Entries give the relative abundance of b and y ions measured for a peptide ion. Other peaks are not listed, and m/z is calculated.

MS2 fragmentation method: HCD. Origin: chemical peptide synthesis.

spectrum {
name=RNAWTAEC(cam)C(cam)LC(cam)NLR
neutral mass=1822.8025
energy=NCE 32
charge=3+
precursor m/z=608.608
ProductMz | Abundance | label
:-: | :-: | :-:
562.277 | 100 | y4
835.391 | 75 | y6
675.361 | 68 | y5
700.353 | 66 | b6
995.422 | 66 | y7
829.395 | 65 | b7
629.315 | 43 | b5
402.246 | 25 | y3
1124.465 | 24 | y8
528.268 | 23 | b4
175.119 | 22 | y1
288.203 | 12 | y2
989.426 | 11 | b8
342.188 | 10 | b3
1149.456 | 9 | b9
415.201 | 8 | b7++
498.215 | 8 | y7++
1195.502 | 8 | y9
418.199 | 7 | y6++
315.161 | 3 | b5++
338.184 | 2 | y5++
}

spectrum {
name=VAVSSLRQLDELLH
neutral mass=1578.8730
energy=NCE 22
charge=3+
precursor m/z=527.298
ProductMz | Abundance | label
:-: | :-: | :-:
705.391 | 100 | y12++
655.857 | 54 | y11++
740.910 | 36 | y13++
171.113 | 31 | b2
656.367 | 27 | b12++
612.341 | 10 | y10++
270.181 | 7 | b3
156.077 | 5 | y1
568.825 | 4 | y9++
512.283 | 3 | y8++
357.213 | 2 | b4
511.287 | 2 | y4
626.314 | 2 | y5
}

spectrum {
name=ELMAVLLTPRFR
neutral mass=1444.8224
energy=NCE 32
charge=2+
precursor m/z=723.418
ProductMz | Abundance | label
:-: | :-: | :-:
658.897 | 100 | y11++
175.119 | 94 | y1
902.557 | 78 | y7
243.134 | 75 | b2
676.389 | 64 | y5
789.473 | 63 | y6
602.355 | 59 | y10++
1001.625 | 43 | y8
374.174 | 36 | b3
445.212 | 36 | b4
575.341 | 34 | y4
501.316 | 33 | y8++
544.280 | 31 | b5
}

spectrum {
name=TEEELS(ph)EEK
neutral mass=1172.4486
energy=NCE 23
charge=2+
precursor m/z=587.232
ProductMz | Abundance | label
:-: | :-: | :-:
231.098 | 100 | b2
943.366 | 73 | y7
572.196 | 18 | y4
360.140 | 16 | b3
489.183 | 13 | b4
685.280 | 10 | y5
814.323 | 9 | y6
602.267 | 7 | b5
472.186 | 5 | y7++
536.708 | 5 | y8++
147.113 | 4 | y1
276.155 | 4 | y2
1072.408 | 4 | y8
405.198 | 3 | y3
1027.350 | 1 | b8
}

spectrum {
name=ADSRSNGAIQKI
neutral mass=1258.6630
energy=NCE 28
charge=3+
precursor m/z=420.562
ProductMz | Abundance | label
:-: | :-: | :-:
132.102 | 100 | y1
260.197 | 84 | y2
594.820 | 69 | y11++
688.301 | 67 | b7
537.307 | 57 | y10++
501.340 | 53 | y4
388.255 | 50 | y3
187.071 | 47 | b2
759.338 | 41 | b8
1000.481 | 19 | b10
}

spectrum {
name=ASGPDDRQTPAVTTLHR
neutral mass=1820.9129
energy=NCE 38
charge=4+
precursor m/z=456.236
ProductMz | Abundance | label
:-: | :-: | :-:
627.357 | 100 | y5
526.310 | 53 | y4
175.119 | 51 | y1
425.262 | 36 | y3
726.426 | 36 | y6
312.178 | 31 | y2
797.463 | 24 | y7
894.516 | 20 | y8
159.076 | 19 | b2
314.182 | 7 | y5++
697.879 | 6 | y12++
1025.465 | 6 | b10
755.392 | 5 | y13++
156.593 | 4 | y2++
263.658 | 4 | y4++
513.236 | 3 | b10++
640.365 | 3 | y11++
803.918 | 3 | y14++
213.135 | 2 | y3++
447.761 | 2 | y8++
928.412 | 2 | b9
1096.502 | 2 | b11
}